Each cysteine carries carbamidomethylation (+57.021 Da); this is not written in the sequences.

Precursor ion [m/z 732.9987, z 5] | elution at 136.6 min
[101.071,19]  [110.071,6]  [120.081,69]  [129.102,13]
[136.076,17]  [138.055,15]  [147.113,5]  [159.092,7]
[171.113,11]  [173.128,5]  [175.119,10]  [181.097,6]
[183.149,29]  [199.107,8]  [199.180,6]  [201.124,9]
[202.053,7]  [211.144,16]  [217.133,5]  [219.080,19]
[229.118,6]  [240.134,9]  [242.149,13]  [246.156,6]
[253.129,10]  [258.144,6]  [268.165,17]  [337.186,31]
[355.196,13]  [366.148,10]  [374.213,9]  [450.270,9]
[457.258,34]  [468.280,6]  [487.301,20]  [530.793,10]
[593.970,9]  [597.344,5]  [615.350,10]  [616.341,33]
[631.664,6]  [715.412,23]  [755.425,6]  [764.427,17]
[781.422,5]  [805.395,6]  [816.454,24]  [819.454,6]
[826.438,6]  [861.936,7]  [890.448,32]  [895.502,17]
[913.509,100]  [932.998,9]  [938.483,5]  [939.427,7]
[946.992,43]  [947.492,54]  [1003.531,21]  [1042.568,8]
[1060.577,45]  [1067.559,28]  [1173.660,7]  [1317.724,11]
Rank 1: AM[Oxidation]FPPHLEKPTLACIGLIQPLGSIFPTVELQAR
Certainty: 99%
Modified residues: oxidation on M2; Molecular formula: C168H270N42O45S2; Theoretical neutral mass: 3659.9572 Da; Share of listed intensity explained: 89%; Bonds covered: 20 of 32; Organism: Mus musculus; Neutral mass: 3659.957 Da; Residues whose order the peaks leave open: A1-M2, P4-E8, K9-C14, P20-L21, G22-S23
Assignments: [(175.119, "y1"), (246.156, "y2"), (374.213, "y3"), (487.301, "y4"), (616.341, "y5"), (715.412, "y6"), (816.454, "y7"), (913.509, "y8"), (457.258, "y8 2+"), (1060.577, "y9"), (530.793, "y9 2+"), (1173.660, "y10"), (1317.724, "y12"), (764.427, "y14 2+"), (219.080, "b2"), (366.148, "b3"), (939.427, "b8"), (805.395, "b14 2+"), (861.936, "b15 2+"), (890.448, "b16 2+"), (593.970, "b16 3+"), (946.992, "b17 2+"), (631.664, "b17 3+"), (1003.531, "b18 2+"), (1067.559, "b19 2+"), (895.502, "y8-H2O"), (1042.568, "y9-H2O"), (755.425, "y14-H2O 2+"), (819.454, "y15-H2O 2+"), (938.483, "b17-NH3 2+"), (171.113, "int(IG)"), (173.128, "int(SI-CO)"), (181.097, "int(PT-H2O)"), (183.149, "int(PL-CO)"), (199.107, "int(PT)"), (201.124, "int(SI)"), (211.144, "int(PL)"), (229.118, "int(VE)"), (240.134, "int(EK-H2O)"), (242.149, "int(IQ)"), (258.144, "int(EK)"), (268.165, "int(PLG)"), (337.186, "int(EKP-H2O)"), (355.196, "int(EKP)"), (468.280, "int(LEKP)"), (615.350, "int(PLGSIF)"), (101.071, "immonium Q"), (110.071, "immonium H"), (120.081, "immonium F"), (947.492, "b17 2+ 13C")]

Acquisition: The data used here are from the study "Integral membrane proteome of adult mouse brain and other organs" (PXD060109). The specimen is from Mus musculus. The digest was prepared with trypsin.